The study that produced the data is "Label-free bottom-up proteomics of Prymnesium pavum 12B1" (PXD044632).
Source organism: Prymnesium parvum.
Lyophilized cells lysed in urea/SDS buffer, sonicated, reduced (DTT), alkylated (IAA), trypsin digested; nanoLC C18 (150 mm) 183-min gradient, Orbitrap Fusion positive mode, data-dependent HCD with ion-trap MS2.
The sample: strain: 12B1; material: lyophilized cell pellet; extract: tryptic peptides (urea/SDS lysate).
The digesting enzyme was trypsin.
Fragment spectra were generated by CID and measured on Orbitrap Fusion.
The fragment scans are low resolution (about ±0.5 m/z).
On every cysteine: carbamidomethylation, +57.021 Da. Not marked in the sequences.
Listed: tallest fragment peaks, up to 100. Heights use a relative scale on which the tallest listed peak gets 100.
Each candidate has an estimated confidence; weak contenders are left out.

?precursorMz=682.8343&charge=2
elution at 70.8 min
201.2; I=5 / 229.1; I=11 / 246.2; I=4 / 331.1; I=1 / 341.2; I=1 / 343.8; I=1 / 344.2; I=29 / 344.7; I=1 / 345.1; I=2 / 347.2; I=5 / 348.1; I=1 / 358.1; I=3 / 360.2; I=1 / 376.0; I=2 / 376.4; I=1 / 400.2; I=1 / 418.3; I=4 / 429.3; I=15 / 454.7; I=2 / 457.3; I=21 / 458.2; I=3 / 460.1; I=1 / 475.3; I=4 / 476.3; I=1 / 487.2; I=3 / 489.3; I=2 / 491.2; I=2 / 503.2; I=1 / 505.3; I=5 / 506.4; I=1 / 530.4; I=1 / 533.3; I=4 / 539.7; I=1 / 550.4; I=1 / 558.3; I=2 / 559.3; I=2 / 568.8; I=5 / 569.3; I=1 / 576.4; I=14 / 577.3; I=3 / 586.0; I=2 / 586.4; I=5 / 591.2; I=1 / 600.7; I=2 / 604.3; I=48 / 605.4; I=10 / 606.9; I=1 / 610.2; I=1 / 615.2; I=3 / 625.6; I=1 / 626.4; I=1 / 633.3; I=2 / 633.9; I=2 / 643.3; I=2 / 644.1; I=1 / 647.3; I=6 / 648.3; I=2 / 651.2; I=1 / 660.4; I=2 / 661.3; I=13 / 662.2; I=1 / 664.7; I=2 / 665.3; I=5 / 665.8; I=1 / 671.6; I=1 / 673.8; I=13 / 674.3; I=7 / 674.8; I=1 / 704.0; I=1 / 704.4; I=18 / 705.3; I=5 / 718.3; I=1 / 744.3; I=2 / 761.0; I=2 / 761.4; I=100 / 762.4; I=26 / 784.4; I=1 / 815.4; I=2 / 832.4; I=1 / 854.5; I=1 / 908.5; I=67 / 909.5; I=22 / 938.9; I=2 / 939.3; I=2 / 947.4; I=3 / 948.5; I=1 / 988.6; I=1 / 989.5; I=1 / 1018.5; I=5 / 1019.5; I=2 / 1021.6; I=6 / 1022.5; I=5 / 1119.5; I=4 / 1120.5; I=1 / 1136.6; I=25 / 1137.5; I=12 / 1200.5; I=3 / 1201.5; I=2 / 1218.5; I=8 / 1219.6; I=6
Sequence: VEDLFGGNDATVK
Estimated confidence: 99%
Theoretical neutral mass: 1363.6620 Da; Mass error: -5.8 ppm; Cleavages seen: 11 of 12; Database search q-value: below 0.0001; Protein match: Coatomer subunit alpha (AB1Y20_023311, A0AB34JGL1); Order not fixed by the main ion series: V1-E2
Marked peaks: 201.2 a2 | 229.1 b2 | 246.2 y2 | 344.2 b3 | 347.2 y3 | 418.3 y4 | 429.3 a4 | 457.3 b4 | 458.2 b4 isotope | 533.3 y5 | 568.8 y11²⁺ | 576.4 a5 | 586.4 b5-H2O | 604.3 b5 | 605.4 b5 isotope | 643.3 b6-H2O | 647.3 y6 | 648.3 y6 isotope | 661.3 b6 | 662.2 b6 isotope | 673.8 p-H2O²⁺ | 704.4 y7 | 705.3 y7 isotope | 761.4 y8 | 762.4 y8 isotope | 908.5 y9 | 909.5 y9 isotope | 947.4 b9 | 948.5 b9 isotope | 1018.5 b10 | 1019.5 b10 isotope | 1021.6 y10 | 1022.5 y10 isotope | 1136.6 y11 | 1137.5 y11 isotope | 1200.5 b12-H2O | 1218.5 b12 | 1219.6 b12 isotope